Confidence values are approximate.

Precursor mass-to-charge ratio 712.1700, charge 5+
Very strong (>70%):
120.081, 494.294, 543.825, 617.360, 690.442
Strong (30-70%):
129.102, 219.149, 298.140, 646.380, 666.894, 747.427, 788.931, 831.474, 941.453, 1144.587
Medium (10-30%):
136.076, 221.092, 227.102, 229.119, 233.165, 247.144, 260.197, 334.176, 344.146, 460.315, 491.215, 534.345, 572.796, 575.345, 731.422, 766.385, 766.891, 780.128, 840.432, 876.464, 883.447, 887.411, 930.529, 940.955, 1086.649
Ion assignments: {"y2 +LK": 260.197, "y4 +TV": 460.315, "y5 +D": 575.345, "y6 +A": 646.380, "y7 +T": 747.427, "y8 +E": 876.464, "y11 +PGN": 1144.587, "y11 2+": 572.796, "y14 2+ +MKQ": 766.385, "y16 2+ +SF": 883.447, "y17 2+ +D": 940.955, "b6": 690.442, "b9 2+ +PEA": 494.294, "b10 +V": 1086.649, "b10 2+": 543.825, "b11 2+ +F": 617.360, "b12 2+ +V": 666.894, "b13 2+ +E": 731.422, "b14 2+ +D": 788.931, "y1-H2O": 129.102, "internal VF-CO": 219.149, "internal PE": 227.102, "internal VE": 229.119, "internal VF": 247.144, "internal PEA": 298.140, "internal VED": 344.146, "internal FVED": 491.215, "immonium F": 120.081, "y14 2+ M+1": 766.891, "y17 2+ M+1": 941.453}
First choice: RLHLGIPEAVFVEDVDSFMKQPGNETADTVLK picked at isotope +1
Assignment confidence: probable, 90%
Competing matches: none
Chemical formula: C158H251N41O50S; Intensity explained: 84%; Neutral mass: 3555.814 Da (M+1 peak); Order not fixed by the main ion series: R1-I6, P7-A9, S17-F18, M19-Q21, P22-N24, T29-V30, L31-K32

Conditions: The sample was sourced from Homo sapiens. Cleavage enzyme: trypsin. Precursor fragmentation: HCD.